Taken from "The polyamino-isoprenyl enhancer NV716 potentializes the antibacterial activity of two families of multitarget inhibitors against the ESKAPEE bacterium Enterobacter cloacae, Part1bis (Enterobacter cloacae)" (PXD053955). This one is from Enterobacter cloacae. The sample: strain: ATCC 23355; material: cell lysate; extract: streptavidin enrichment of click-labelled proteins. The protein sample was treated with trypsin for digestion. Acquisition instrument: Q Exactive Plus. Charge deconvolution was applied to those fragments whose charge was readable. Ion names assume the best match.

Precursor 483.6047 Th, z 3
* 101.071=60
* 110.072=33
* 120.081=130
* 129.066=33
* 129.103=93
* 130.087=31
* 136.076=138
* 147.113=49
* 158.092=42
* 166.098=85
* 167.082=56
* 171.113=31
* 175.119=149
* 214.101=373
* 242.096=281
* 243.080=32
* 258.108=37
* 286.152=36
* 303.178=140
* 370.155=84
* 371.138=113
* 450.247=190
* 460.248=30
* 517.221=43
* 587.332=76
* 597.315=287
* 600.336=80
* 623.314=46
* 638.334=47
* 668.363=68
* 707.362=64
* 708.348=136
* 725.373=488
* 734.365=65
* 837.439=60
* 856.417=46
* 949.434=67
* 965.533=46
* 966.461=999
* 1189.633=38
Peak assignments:
y1	147.113
y7	837.439
y8	965.533
y12++	668.363
b2	171.113
y1-H2O	129.103
y1-NH3	130.087
imm Y	136.076
Top hit: LGAEIKLEEGYVK
Confidence: 0.90
Could also be: none
Formula: C66H109N15O21
Measured neutral mass: 1447.792 Da
Order not fixed by the main ion series: A3-I5, L7-V12